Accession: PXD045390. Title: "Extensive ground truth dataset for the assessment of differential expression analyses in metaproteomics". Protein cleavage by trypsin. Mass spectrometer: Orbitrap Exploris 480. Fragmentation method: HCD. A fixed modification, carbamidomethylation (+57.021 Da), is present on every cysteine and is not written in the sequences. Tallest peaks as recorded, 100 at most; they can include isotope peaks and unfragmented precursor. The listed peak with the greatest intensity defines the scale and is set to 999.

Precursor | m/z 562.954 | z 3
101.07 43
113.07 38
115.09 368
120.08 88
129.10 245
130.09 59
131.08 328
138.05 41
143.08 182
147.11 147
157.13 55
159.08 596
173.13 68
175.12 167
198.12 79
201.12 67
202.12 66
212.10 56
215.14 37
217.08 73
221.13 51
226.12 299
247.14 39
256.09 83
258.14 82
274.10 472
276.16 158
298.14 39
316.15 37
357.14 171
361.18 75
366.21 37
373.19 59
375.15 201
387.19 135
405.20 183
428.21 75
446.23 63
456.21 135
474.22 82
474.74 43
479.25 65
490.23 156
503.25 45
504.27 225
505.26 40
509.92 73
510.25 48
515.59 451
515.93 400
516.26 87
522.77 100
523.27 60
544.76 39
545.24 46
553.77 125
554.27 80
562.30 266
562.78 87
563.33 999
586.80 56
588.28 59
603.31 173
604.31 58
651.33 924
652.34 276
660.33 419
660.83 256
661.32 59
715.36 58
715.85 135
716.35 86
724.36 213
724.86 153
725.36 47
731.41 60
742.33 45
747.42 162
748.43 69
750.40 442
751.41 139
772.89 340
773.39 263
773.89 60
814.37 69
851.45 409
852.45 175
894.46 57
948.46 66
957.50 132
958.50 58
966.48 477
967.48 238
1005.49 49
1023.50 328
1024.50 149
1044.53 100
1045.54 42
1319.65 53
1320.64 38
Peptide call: AAPQFQSPEKIEADR
Probability correct: 99%
Not ruled out: none found
PTMs: none | Formula: C73H115N21O25 | Calculated monoisotopic mass: 1685.8373 Da | Intensity explained: 39% | Backbone bonds with an ion: 11 of 14 | Neutral mass: 1685.840 Da
Ion assignments:
ion	m/z
imm(Q)	101.07
a2	115.09
imm(F)	120.08
b2	143.08
y1	175.12
y3	361.18
y6++	366.21
int. PQF	373.19
y8++	479.25
y4	490.23
y13+++	515.59
y13+++ M+1	515.93
y13+++ M+2	516.26
y9++	522.77
y9++ M+1	523.27
y10++	586.80
int. PQFQS	588.28
y5	603.31
y5 M+1	604.31
y11-H2O++	651.33
y11++	660.33
y11++ M+1	660.83
y12-H2O++	715.36
y12-NH3++	715.85
y12-NH3++ M+1	716.35
y12++	724.36
y12++ M+1	724.86
y12++ M+2	725.36
y6	731.41
y13++	772.89
y13++ M+1	773.39
y13++ M+2	773.89
y8	957.50
y8 M+1	958.50
y9	1044.53
y9 M+1	1045.54
y11	1319.65
y11 M+1	1320.64
Probably mixed in: TGDTVFVEEK, 2+, precursor 562.78. Ions: y1 147.11, b2 159.08, b3 274.10, b4 375.15, y3 405.20, b5 474.22, y4 504.27, y6 750.40, y7 851.45, y8 966.48, y9 1023.50